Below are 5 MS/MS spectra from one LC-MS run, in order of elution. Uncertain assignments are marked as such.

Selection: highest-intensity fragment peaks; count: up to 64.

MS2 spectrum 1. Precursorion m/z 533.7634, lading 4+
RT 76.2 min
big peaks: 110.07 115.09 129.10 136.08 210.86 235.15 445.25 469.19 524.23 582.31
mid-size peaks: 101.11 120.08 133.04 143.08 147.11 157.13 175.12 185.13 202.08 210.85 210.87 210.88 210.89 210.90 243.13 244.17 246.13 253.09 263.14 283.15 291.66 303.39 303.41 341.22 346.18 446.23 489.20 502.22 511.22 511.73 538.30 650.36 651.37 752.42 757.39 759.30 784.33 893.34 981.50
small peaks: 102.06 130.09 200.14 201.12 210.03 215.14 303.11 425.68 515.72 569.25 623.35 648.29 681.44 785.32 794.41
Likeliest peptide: AAC[Carbamidomethyl]LTHHNFVNN[Deamidated]GIHVGNR - leaning, 70% / AAC[Carbamidomethyl]LTHHNFVN[Deamidated]NGIHVGNR - doubtful, 10%
Measured neutral mass: 2131.024 Da
Peak assignments (best match): 110.07 H immonium, 115.09 a2, 120.08 F immonium, 133.04 C(cam) immonium, 143.08 b2, 175.12 y1, 283.15 y5-NH3²⁺, 291.66 y5²⁺, 303.11 b3, 346.18 y3, 445.25 y4, 582.31 y5, 752.42 y7

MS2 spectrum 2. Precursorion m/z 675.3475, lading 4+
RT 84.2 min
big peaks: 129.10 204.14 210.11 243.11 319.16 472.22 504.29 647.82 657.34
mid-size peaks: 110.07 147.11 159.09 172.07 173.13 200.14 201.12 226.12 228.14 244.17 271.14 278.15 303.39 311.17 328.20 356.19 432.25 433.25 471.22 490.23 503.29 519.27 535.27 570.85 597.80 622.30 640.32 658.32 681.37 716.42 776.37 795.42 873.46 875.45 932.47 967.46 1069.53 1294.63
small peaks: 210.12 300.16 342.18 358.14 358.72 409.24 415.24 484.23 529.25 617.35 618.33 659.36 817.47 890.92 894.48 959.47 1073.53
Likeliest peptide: KTHHLVTVENGWPQHGVGAEIC[Carbamidomethyl]AR at M+2 - fairly confident, 90%
PTMs: carbamidomethylation on C22 | Species: Drosophila melanogaster | Measured neutral mass: 2697.361 Da (M+2 peak)
Peak assignments: 110.07 H immonium, 159.09 W immonium, 228.14 internal VGA, 358.72 b6²⁺, 409.24 b7²⁺, 519.27 y4, 535.27 y10²⁺, 617.35 b5, 647.82 y12²⁺, 716.42 b6, 776.37 y7, 817.47 b7, 875.45 y8, 890.92 y16²⁺, 932.47 y9, 1069.53 y10, 1294.63 y12

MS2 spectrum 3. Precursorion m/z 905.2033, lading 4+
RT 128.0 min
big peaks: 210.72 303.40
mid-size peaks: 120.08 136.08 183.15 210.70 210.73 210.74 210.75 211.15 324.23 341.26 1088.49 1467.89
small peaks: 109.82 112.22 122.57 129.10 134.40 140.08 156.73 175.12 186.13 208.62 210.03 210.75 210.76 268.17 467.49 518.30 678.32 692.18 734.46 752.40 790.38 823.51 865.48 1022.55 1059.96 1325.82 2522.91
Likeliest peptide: TQKPIIAAVNGYALGGGC[Carbamidomethyl]ELAMM[Oxidation]C[Carbamidomethyl]DIIYAGDKAK at M+2 - doubtful, 25% / TQKPIIAAVNGYALGGGC[Carbamidomethyl]ELAM[Oxidation]MC[Carbamidomethyl]DIIYAGDKAK at M+2 - doubtful, 25% / TQKPIIAAVN[Deamidated]GYALGGGC[Carbamidomethyl]ELAM[Oxidation]MC[Carbamidomethyl]DIIYAGDKAK at M+1 - doubtful, 5%
Measured neutral mass: 3616.784 Da (M+2 peak)
Peak assignments (best match): 129.10 y1-H2O, 136.08 Y immonium, 518.30 y5, 734.46 b7-H2O, 752.40 y7, 823.51 b8, 865.48 y8, 1088.49 y20²⁺

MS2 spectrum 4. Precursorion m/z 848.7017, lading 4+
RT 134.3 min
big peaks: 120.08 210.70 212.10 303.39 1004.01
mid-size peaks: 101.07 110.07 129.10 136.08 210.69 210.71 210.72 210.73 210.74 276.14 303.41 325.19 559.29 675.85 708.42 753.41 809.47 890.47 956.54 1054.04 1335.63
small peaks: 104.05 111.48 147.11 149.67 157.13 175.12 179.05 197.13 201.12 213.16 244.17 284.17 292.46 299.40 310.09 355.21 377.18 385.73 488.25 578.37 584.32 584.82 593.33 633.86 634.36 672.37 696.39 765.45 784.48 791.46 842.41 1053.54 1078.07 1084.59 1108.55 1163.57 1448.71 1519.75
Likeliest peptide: GRIPVNATFQTVVPNIYAIGDC[Carbamidomethyl]IHGPMLAHK at M+2 - confident, 99%
PTMs: carbamidomethylation on C22 | Species: Drosophila melanogaster | Measured neutral mass: 3390.778 Da (M+2 peak)
Peak assignments: 101.07 Q immonium, 104.05 M immonium, 110.07 H immonium, 120.08 F immonium, 129.10 y1-H2O, 136.08 Y immonium, 147.11 y1, 284.17 y2, 325.19 internal PNI, 355.21 y3, 377.18 internal TFQ, 488.25 internal PNIY, 559.29 internal PNIYA, 584.32 b11-H2O²⁺, 584.82 b11-NH3²⁺, 593.33 b11²⁺, 633.86 b12-H2O²⁺, 634.36 b12-NH3²⁺, 672.37 internal PNIYAI, 696.39 y6, 708.42 b7, 753.41 y7, 791.46 b8-H2O, 809.47 b8, 890.47 y8, 956.54 b9, 1004.01 y18²⁺, 1053.54 y19²⁺, 1054.04 y19²⁺ isotope, 1084.59 b10, 1163.57 y10, 1335.63 y12, 1448.71 y13, 1519.75 y14

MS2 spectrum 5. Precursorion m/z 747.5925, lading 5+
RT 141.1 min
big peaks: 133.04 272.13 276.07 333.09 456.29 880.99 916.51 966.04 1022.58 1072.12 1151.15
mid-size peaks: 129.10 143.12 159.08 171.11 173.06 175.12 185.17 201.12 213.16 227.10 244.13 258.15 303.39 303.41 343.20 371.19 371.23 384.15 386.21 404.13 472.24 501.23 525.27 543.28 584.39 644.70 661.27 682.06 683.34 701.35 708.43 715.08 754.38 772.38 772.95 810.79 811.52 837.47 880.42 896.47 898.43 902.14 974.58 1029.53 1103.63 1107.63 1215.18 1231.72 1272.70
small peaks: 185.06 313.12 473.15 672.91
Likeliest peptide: N[Deamidated]GVVTAGTASGIC[Carbamidomethyl]DGASAVIVASEEALKEYNLKPLAR at M+1 - fairly confident, 90%
PTMs: deamidation on N1 and carbamidomethylation on C13 | Species: Drosophila melanogaster | Measured neutral mass: 3732.926 Da (M+1 peak)
Peak assignments: 133.04 C(cam) immonium, 143.12 internal GI-CO, 159.08 internal GT, 171.11 internal GI, 173.06 b2, 175.12 y1, 185.17 internal VI-CO, 201.12 internal VT, 213.16 internal VI, 244.13 a3, 258.15 internal KE, 272.13 b3, 276.07 internal C[Carbamidomethyl]D, 333.09 internal C[Carbamidomethyl]DG, 343.20 a4, 371.19 b4, 371.23 internal LKE, 404.13 internal C[Carbamidomethyl]DGA, 456.29 y4, 472.24 b5, 525.27 b6-H2O, 543.28 b6, 584.39 y5, 672.91 y11²⁺, 682.06 y18³⁺, 683.34 b8-H2O, 701.35 b8, 708.43 y12²⁺, 715.08 y19³⁺, 754.38 b9-H2O, 772.38 b9, 772.95 y13²⁺, 811.52 y7, 837.47 y14²⁺, 880.99 y15²⁺, 898.43 b11-H2O, 902.14 y25³⁺, 916.51 y16²⁺, 966.04 y17²⁺, 974.58 y8, 1022.58 y18²⁺, 1029.53 b12, 1072.12 y19²⁺, 1103.63 y9, 1107.63 y20²⁺, 1151.15 y21²⁺, 1215.18 y23²⁺, 1231.72 y10, 1272.70 y24²⁺

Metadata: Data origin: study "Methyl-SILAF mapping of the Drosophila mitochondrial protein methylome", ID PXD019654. Sample organism: Drosophila melanogaster. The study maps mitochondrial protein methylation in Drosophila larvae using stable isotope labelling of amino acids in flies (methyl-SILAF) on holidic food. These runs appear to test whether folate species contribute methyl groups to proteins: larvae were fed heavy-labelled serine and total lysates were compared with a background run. The protease used was trypsin. Fragmentation method: HCD.